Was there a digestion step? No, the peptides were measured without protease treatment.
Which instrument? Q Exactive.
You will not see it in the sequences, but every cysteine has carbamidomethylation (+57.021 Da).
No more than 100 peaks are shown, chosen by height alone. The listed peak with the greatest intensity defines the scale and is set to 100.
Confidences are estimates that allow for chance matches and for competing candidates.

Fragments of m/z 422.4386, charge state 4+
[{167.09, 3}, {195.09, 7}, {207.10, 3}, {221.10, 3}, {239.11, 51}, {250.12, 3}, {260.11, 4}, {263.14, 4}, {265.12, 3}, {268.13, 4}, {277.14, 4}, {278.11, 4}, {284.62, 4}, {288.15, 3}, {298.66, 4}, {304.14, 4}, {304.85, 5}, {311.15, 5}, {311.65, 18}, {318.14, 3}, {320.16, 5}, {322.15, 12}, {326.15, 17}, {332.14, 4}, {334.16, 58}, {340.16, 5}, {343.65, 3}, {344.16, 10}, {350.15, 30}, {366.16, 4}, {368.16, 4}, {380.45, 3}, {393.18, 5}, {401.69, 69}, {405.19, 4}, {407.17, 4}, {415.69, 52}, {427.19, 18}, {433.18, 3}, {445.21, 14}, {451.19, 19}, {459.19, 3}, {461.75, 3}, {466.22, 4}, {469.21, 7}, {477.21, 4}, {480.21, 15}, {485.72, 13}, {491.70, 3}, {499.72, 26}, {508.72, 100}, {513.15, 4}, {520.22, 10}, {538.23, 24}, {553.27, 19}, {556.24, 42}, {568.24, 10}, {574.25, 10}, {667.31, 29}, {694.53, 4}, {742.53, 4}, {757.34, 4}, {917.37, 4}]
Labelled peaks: 207.10 y2, 344.16 y3, 445.21 y4, 574.25 y5, 260.11 b2, 553.27 b4, 277.14 b4²⁺, 667.31 b5, 334.16 b5²⁺, 415.69 b6²⁺, 480.21 b7²⁺, 508.72 b8²⁺, 326.15 y3-H2O, 427.19 y4-H2O, 556.24 y5-H2O, 268.13 b4-H2O²⁺, 407.17 b6-NH3²⁺, 499.72 b8-H2O²⁺, 221.10 int(TH-H2O), 239.11 int(TH), 250.12 int(NY-CO), 278.11 int(NY), 322.15 int(THT-H2O), 340.16 int(THT), 350.15 int(ETH-H2O), 368.16 int(ETH), 469.21 int(ETHT), 568.24 int(CRHN)
Call: VCRHNYEGPETHTS, 0.99
Monoisotopic mass: 1685.7216 Da; Precursor mass error: +2.2 ppm; Matched intensity: 68%; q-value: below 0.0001; Neutral mass: 1685.725 Da